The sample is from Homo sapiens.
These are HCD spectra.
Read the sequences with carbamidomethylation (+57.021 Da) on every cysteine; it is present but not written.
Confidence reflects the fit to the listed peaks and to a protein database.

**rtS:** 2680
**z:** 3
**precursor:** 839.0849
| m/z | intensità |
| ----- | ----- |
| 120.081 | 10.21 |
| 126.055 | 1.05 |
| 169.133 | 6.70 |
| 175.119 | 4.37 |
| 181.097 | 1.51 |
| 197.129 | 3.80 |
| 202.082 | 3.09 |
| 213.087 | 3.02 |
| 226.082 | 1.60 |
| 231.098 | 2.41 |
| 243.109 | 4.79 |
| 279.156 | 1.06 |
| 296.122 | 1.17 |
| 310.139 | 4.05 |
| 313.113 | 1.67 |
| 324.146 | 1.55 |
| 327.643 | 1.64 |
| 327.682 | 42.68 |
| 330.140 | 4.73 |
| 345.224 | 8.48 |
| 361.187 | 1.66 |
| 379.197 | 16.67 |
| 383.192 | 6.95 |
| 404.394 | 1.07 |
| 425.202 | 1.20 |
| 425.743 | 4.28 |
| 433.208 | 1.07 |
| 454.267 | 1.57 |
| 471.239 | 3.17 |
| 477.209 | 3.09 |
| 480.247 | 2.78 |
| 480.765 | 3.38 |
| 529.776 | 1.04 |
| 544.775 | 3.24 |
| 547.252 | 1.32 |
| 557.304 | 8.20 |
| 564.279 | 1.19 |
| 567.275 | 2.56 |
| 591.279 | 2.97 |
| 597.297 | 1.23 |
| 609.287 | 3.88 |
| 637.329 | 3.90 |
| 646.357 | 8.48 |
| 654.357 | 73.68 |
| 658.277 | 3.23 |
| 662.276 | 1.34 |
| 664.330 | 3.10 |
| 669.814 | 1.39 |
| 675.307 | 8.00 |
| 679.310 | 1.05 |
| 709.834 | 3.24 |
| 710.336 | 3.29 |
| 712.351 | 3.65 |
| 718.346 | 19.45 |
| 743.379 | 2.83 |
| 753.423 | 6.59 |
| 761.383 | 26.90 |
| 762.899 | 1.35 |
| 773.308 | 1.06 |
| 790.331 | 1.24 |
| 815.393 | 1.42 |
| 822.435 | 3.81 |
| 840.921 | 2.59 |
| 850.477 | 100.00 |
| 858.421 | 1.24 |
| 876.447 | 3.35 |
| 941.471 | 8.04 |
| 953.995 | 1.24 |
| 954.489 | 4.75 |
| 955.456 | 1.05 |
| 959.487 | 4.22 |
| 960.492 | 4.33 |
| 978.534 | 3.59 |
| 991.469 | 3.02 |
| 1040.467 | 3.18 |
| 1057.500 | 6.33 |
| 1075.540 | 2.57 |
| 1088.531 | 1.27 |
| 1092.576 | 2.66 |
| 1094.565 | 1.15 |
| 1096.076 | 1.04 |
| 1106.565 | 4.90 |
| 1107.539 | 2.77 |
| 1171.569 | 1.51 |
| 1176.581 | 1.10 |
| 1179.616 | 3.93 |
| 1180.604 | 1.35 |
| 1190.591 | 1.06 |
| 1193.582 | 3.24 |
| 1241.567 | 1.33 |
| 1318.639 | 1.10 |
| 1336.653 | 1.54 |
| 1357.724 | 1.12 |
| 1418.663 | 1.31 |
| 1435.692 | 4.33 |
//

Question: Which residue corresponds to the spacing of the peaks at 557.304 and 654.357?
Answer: The difference is 97.053, which corresponds to proline (P), residue mass 97.053.

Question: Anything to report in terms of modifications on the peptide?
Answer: No.

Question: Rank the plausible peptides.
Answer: ETPPPSPGLDPTFSNQPVPPDAVR (99%)

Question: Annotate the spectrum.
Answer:
- F immonium, 120.081
- internal PV-CO, 169.133
- y1, 175.119
- internal PV, 197.129
- internal SN, 202.082
- b2-H2O, 213.087
- b2, 231.098
- internal NQ, 243.109
- y5(2+), 279.156
- b3-H2O, 310.139
- y6(2+), 327.682
- internal SNQ, 330.140
- y3, 345.224
- internal PPPS, 379.197
- internal PGLD, 383.192
- b4, 425.202
- y8(2+), 425.743
- internal PTFS, 433.208
- internal FSNQ, 477.209
- internal PGLDP, 480.247
- y9-H2O(2+), 480.765
- internal PTFSN, 547.252
- y5, 557.304
- internal PSPGLD, 567.275
- b6-H2O, 591.279
- b6, 609.287
- y6-NH3, 637.329
- y6, 654.357
- internal PTFSNQ, 675.307
- y7, 753.423
- y14(2+), 762.899
- y8, 850.477
- b9, 876.447
- y18(2+), 953.995
- y9, 978.534
- b10, 991.469
- b11, 1088.531
- y10, 1092.576
- y21(2+), 1094.565
- b12-H2O, 1171.569
- y11, 1179.616
- b13-H2O, 1318.639
- b13, 1336.653

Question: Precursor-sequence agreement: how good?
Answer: Taking 839.0870 as the calculated m/z, the error equals -2.5 ppm.

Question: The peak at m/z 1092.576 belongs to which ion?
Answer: It is y10 at m/z 1092.576: the last 10 residues (NQPVPPDAVR), charge 1+.